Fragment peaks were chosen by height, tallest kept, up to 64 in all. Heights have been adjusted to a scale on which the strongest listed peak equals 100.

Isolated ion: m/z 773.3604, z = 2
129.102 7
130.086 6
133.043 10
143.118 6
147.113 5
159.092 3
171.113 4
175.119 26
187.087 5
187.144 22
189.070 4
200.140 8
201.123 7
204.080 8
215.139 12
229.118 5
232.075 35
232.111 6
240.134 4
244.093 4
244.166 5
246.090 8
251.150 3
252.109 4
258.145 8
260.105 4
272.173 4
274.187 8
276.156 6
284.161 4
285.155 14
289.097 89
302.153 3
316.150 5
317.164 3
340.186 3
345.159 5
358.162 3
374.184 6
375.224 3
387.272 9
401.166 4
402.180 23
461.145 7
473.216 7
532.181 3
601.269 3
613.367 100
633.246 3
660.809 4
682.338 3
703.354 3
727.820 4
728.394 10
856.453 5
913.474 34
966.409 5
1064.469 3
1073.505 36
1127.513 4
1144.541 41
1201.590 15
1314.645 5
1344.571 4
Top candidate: (+43.01)-GMGLAC(+57.02)GQDPELVR 0.99
Mods: carbamylation on the N-terminus and carbamidomethylation on C6
Calculated monoisotopic mass: 1544.7075 Da
Bond coverage: 11 of 13
Protein: Dihydropyrimidine dehydrogenase [NADP(+)] (DPYD, Q12882)
Neutral mass: 1544.706 Da
Order not shown by the fragments: G1-M2, P10-E11
Fragment ions:
- 175.119: y1
- 274.187: y2
- 387.272: y3
- 613.367: y5
- 728.394: y6
- 856.453: y7
- 913.474: y8
- 1073.505: y9
- 1144.541: y10
- 1314.645: y12
- 232.075: b2
- 289.097: b3
- 402.180: b4
- 473.216: b5
- 633.246: b6
- 1127.513: y10-NH3
- 204.080: a2
- 374.184: a4
- 143.118: GL-CO internal
- 171.113: GL internal
- 189.070: MG internal
- 244.093: QD internal
- 302.153: MGL internal
- 340.186: PEL internal
- 345.159: LAC(+57.02) internal
- 461.145: C(+57.02)GQD internal
- 133.043: imm. C(cam)

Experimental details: Derived from Homo sapiens. Sample details: clinical group: histologically normal; time: adult; material: monocytes; extract: basic reversed-phase peptide fractionation; method: basic reversed-phase fractionation, LTQ Orbitrap Elite; fraction: 19. Peptides were produced with trypsin as the protease. MS/MS fragmentation: HCD.